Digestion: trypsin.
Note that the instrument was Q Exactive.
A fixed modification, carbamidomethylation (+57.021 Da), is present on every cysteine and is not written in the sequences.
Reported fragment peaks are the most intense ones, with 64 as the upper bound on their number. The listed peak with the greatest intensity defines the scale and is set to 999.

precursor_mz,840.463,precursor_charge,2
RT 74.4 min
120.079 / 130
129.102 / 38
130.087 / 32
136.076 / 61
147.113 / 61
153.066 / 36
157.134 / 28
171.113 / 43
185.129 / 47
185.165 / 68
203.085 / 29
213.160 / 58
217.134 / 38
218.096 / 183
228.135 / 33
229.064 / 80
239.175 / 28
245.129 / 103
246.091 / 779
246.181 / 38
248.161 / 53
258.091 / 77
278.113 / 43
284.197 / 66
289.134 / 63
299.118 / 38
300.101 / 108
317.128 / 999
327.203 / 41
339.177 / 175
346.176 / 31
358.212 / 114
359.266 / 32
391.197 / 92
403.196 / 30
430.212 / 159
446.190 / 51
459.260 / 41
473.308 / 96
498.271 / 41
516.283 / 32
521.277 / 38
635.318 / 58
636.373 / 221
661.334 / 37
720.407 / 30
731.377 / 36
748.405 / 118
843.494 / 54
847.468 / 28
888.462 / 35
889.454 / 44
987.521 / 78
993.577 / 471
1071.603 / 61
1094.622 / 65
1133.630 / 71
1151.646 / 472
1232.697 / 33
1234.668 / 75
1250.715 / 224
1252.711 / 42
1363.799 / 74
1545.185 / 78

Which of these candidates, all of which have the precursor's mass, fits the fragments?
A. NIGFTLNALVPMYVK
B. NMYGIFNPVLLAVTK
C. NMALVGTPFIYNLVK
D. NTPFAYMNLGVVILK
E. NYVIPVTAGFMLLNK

Candidate C. The b and y ion matches total 3 for A, 3 for B, 13 for C, 1 for D and 2 for E.

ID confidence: very strong
What each peak is: 317.128 (b3), 246.091 (b2), 1151.646 (y10), 993.577 (y8), 1250.715 (y11), 636.373 (y5), 218.096 (a2), 430.212 (b4), 120.079 (imm F), 748.405 (internal PFIYNL), 358.212 (internal PFI), 300.101 (b3-NH3), 245.129 (internal PF), 473.308 (y4), 391.197 (internal IYN), 229.064 (b2-NH3), 1363.799 (y12), 1133.630 (y10-H2O), 185.165 (internal LV-CO), 1094.622 (y9), 289.134 (a3), 147.113 (y1), 136.076 (imm Y), 635.318 (internal PFIYN), 213.160 (internal LV), 185.129 (internal AL), 278.113 (internal YN), 327.203 (internal NLV), 299.118 (b3-H2O), 521.277 (internal PFIY), 246.181 (y2), 129.102 (y1-H2O), 217.134 (internal PF-CO), 1232.697 (y11-H2O), 228.135 (internal NL), 130.087 (y1-NH3), 359.266 (y3), 346.176 (internal TPF), 403.196 (internal GTPF), 203.085 (internal MA), 157.134 (internal AL-CO)
Looks chimeric with: GILYYDITGILTNPK, charge 2, m/z 840.96; its peaks: 171.113 (b2), 284.197 (b3), 459.260 (y4), 843.494 (y8), 1071.603 (y10), 1234.668 (y11)